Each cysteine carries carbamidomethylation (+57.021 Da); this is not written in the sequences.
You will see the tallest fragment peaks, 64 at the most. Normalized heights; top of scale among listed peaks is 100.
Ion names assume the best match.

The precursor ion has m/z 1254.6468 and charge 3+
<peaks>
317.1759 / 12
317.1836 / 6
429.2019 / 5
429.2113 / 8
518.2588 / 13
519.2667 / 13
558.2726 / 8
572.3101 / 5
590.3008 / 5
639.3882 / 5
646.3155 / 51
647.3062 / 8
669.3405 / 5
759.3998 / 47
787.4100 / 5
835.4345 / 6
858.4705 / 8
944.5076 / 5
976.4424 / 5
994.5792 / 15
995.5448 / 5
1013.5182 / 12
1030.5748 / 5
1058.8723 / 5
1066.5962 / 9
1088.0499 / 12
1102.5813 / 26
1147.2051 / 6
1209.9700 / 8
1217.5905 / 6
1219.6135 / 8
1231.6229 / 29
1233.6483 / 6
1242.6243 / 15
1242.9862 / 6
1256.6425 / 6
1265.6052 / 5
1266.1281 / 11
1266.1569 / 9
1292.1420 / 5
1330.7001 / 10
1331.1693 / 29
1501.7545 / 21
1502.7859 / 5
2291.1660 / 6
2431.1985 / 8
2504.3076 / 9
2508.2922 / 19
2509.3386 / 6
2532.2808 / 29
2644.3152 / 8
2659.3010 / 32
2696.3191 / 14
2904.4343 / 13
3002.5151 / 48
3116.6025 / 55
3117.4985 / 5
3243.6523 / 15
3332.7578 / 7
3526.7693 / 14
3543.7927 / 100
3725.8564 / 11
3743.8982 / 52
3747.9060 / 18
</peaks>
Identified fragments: y3 = 317.1836; int(SNVQ) = 429.2113; y5 = 518.2588; y5 M+1 = 519.2667; b6 = 639.3882; y7 = 646.3155; y8 = 759.3998; y9 = 858.4705; b9 = 994.5792; y11 = 1102.5813; y12 = 1231.6229; b22-18^2 = 1256.6425; y13 = 1330.7001; b26^2 = 1501.7545; b21 = 2431.1985; b23 = 2659.3010; y24 = 2696.3191; b26 = 3002.5151; b29 = 3243.6523; b32-17 = 3526.7693; b32 = 3543.7927
Leading candidate: VLNALQQNIANYEQQFGEIKEVEPFVLGASNVQA selected as M+1
Estimated confidence: unlikely, 35%
Not ruled out: VLNALQQ[+0.9840]NIANYEQQFGEIKEVEPFVLGASNVQA - unlikely, 15%; VLNALQQN[+0.9840]IANYEQQFGEIKEVEPFVLGASNVQA - unlikely, 15%; VLNALQQNIANYEQ[+0.9840]QFGEIKEVEPFVLGASNVQA - unlikely, 10%; none of these - unlikely, 25%
Neutral mass: 3760.919 Da (M+1 peak)

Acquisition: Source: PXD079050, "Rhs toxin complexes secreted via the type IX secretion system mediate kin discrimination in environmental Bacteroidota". Sampled organism(s): Chryseobacterium nematophagum. The study asks how Rhs toxin complexes (RtnA, RtnB, RtnC) of Chryseobacterium nematophagum are secreted and whether secretion depends on the type IX secretion system. Culture supernatant proteins (secretomes) from wild type and a T9SS mutant were compared by label-free proteomics, three replicates each. Sample details: material: culture supernatant (secreted proteins); genotype: wild type; time: overnight culture; extract: TCA precipitation. The enzyme used for digestion was trypsin. Acquisition instrument: timsTOF HT.